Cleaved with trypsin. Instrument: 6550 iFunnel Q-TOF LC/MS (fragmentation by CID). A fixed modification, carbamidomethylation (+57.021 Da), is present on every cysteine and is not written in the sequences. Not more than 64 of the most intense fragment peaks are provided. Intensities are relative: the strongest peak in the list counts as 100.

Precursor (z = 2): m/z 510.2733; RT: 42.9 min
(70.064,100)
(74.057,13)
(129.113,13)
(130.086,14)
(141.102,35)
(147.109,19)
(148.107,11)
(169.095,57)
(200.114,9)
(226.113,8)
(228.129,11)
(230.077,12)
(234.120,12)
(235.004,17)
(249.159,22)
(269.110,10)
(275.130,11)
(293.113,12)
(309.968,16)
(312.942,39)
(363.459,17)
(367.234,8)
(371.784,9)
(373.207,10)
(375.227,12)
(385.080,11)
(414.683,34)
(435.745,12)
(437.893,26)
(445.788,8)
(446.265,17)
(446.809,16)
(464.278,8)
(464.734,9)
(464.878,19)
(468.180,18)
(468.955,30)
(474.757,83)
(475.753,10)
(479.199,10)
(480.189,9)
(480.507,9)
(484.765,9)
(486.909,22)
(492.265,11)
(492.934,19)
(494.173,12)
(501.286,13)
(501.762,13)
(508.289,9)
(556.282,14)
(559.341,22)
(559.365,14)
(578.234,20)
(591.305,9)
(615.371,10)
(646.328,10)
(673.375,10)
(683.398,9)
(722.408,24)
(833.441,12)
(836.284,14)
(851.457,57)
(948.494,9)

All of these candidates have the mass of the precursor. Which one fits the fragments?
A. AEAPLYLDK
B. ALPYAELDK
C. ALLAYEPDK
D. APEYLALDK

D = APEYLALDK. Matches among the b and y ions: 3 for A, 3 for B, 2 for C and 8 for D.

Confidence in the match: secure
Annotated peaks: {"70.064": "immonium P", "130.086": "y(1)-NH3", "141.102": "a(2)", "169.095": "b(2)", "293.113": "EY internal", "375.227": "y(3)", "446.265": "y(4)", "474.757": "y(8)++", "501.762": "prec-NH3++", "556.282": "b(5)-H2O", "559.341": "y(5)", "722.408": "y(6)", "833.441": "y(7)-H2O", "851.457": "y(7)", "948.494": "y(8)"}